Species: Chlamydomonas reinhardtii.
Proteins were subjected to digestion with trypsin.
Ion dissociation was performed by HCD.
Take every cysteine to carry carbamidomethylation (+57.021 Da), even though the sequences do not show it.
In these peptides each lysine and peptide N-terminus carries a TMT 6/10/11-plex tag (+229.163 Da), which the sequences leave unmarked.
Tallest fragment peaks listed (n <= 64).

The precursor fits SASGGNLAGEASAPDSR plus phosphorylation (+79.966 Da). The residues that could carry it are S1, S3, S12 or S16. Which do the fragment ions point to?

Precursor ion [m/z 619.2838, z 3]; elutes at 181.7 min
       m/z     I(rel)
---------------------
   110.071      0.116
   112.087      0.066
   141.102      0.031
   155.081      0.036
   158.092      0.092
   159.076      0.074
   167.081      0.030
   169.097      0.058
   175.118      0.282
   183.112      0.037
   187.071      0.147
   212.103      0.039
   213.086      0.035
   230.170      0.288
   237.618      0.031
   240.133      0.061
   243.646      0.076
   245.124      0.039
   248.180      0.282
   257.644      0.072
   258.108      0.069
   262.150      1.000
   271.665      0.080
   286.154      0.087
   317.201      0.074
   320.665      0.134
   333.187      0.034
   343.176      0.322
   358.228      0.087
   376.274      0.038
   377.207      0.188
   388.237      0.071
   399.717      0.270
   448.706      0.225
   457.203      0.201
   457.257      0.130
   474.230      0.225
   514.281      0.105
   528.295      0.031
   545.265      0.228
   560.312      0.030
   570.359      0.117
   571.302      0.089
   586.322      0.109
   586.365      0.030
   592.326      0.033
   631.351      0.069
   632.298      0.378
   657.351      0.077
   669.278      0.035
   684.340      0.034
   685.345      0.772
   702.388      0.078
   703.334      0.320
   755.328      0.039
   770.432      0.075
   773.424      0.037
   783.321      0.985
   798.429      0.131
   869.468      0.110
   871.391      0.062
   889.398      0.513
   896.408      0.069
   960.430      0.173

Position of the modification: S3. Written out: SAS[+79.9663]GGNLAGEASAPDSR. Looking at b1 at 317.201 and b2 at 388.237, the match is with S3, not with S1. Take y6 at 632.298, b6 at 783.321 and y9 at 889.398: this evidence fits S3 and not S12. It is S3, and not S16, that fits y2 at 262.150, b6 at 783.321 and y9 at 889.398.

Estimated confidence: 0.99
Annotated peaks:
y1	175.118
y2	262.150
y4	474.230
y4++	237.618
y5	545.265
y6	632.298
y7	703.334
y9	889.398
y10	960.430
b1	317.201
b2	388.237
b5	669.278
b6	783.321
b7	896.408
y1-NH3	158.092
y2-NH3	245.124
y4-NH3	457.203
y9-H2O	871.391
b3-H3PO4	457.257
b4-H3PO4	514.281
b5-H3PO4	571.302
b6-H3PO4	685.345
b7-H3PO4	798.429
b8-H3PO4	869.468
a6	755.328
int(AP-CO)	141.102
int(AS)	159.076
int(AP)	169.097
int(GE)	187.071
int(PD)	213.086
int(AGE)	258.108
immonium R-NH3	112.087
whole tag	230.170